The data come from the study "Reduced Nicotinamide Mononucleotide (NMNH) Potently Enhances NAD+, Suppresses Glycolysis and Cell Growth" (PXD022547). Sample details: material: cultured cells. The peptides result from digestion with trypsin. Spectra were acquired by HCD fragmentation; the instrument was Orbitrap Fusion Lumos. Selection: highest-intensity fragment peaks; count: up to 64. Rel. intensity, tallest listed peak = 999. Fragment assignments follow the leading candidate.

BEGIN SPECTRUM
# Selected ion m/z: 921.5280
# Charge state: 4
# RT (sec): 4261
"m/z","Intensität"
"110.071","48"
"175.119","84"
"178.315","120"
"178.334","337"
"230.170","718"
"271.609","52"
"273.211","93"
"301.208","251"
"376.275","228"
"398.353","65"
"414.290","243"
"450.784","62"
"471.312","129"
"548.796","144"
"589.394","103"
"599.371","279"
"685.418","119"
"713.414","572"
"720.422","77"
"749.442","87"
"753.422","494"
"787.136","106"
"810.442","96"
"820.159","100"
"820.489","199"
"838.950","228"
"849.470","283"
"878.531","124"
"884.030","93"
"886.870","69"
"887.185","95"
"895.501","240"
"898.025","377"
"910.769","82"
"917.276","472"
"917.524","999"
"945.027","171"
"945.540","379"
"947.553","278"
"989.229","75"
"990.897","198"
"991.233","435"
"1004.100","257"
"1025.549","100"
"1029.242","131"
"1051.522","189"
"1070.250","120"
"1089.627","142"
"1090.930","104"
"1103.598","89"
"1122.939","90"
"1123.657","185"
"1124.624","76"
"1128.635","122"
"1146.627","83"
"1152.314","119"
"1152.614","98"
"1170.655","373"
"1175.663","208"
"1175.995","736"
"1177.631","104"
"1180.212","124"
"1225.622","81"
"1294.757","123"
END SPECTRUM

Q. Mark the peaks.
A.
ion	m/z
y1	376.275
y3	589.394
y4	720.422
y5	849.470
y7	1051.522
y9++	753.422
y10++	810.442
y11++	838.950
y12++	895.501
y13++	945.027
y14++	1123.657
y14+++	749.442
y15++	1180.212
y15+++	787.136
y16+++	820.159
y21+++	990.897
b1	301.208
b2	414.290
b3	471.312
b4	599.371
b5	713.414
b8	1025.549
b10	1225.622
b13++	898.025
b14++	947.553
b15++	1004.100
b17++	1089.627
b21+++	945.540
b24+++	1070.250
a1	273.211
a5	685.418
p-NH3++++	917.276
intact tag	230.170
y16+++ isotope	820.489
p-NH3++++ isotope	917.524
y21+++ isotope	991.233

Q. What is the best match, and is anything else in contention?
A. [TMT6plex]-ALGQNPTNAEVLK[TMT6plex]VLGNPK[TMT6plex]SDEMNVK[TMT6plex] 99%

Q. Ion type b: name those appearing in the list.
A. b1, b2, b3, b4, b5, b8, b10, b13, b14, b15, b17, b21 and b24.